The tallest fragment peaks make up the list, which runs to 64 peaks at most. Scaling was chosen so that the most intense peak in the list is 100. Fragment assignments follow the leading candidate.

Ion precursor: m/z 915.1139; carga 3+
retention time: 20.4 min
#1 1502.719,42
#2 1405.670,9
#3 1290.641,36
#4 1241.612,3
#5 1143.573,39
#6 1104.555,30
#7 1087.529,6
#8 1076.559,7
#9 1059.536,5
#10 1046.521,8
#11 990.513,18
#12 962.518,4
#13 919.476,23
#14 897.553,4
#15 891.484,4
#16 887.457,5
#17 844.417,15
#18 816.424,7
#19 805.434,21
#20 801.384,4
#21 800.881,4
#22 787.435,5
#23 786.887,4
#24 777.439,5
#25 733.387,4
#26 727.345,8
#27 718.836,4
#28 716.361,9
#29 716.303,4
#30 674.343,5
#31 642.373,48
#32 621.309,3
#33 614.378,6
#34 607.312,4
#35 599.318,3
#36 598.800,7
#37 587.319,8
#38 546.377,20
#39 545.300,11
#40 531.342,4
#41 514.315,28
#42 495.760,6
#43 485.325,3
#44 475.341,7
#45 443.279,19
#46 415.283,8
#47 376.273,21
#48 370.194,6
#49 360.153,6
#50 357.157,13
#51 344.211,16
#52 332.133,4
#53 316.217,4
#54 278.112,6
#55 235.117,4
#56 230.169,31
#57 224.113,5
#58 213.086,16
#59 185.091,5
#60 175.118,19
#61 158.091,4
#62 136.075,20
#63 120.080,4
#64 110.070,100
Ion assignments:
- y1+, 175.118
- y4+, 545.300
- y5+, 674.343
- y8+, 1046.521
- y9+, 1143.573
- y10+, 1290.641
- y11+, 1405.670
- y12+, 1502.719
- b1+, 344.211
- b2+, 443.279
- b3+, 514.315
- b4+, 642.373
- b5+, 805.434
- b6+, 919.476
- b7+, 990.513
- b8+, 1104.555
- b9+, 1241.612
- b9++, 621.309
- b11++, 727.345
- b12++, 800.881
- y1-NH3+, 158.091
- b8-NH3+, 1087.529
- b11-NH3++, 718.836
- a1+, 316.217
- a2+, 415.283
- a4+, 614.378
- a5+, 777.439
- a6+, 891.484
- a7+, 962.518
- a8+, 1076.559
- internal-PD-CO, 185.091
- internal-PD, 213.086
- internal-HP, 235.117
- internal-YN, 278.112
- internal-PMQ, 357.157
- internal-PDF, 360.153
- internal-PDFPMQ, 716.303
- Imm-H, 110.070
- Imm-F, 120.080
- Imm-Y, 136.075
- intact tag, 230.169
- b12++ isotope, 801.384
Interpretation: [TMT6plex]-NVAQYNANHPDFPMQIEQLER (very strong, 99%)
Formula: C117[13C]4H184N33[15N]O37S
Calculated monoisotopic mass: 2742.3387 Da
Precursor error: -6.9 ppm
Share of listed intensity explained: 81%
Bond coverage: 16 of 20
Neutral mass: 2742.320 Da

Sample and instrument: Proteins were subjected to digestion with trypsin. Tandem mass spectra were obtained by HCD.